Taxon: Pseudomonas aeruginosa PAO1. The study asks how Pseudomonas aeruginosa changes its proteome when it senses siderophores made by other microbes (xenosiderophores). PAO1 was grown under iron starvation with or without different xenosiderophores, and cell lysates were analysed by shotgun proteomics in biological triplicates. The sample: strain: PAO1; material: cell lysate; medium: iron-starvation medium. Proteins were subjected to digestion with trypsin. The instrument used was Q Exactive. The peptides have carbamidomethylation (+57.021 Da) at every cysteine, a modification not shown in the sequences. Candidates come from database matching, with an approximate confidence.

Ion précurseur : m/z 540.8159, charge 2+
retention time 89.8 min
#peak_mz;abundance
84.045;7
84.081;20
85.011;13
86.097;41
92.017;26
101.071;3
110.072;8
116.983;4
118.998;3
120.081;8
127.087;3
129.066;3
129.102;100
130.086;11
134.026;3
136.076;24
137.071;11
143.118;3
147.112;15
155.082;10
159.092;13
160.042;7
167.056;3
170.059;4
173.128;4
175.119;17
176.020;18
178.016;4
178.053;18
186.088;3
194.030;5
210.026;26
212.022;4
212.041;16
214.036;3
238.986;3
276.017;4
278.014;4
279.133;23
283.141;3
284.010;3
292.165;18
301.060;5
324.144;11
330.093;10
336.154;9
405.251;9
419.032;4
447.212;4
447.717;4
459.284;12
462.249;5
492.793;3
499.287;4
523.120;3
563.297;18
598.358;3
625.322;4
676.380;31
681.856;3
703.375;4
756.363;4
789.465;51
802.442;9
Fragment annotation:
* 789.47 = y7
* 86.10 = immonium L/I
* 676.38 = y6
* 136.08 = immonium Y
* 84.08 = immonium K-NH3
* 292.17 = b2
* 563.30 = y5
* 175.12 = y1
* 459.28 = y8(2+)
* 405.25 = b3
* 462.25 = y4
Peptide: YKILTGMVR, probability 0.99
Modified residues: none
Theoretical neutral mass: 1079.6161 Da
Matched intensity: 34%
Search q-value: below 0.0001
Species: Pseudomonas aeruginosa
Observed mass: 1079.617 Da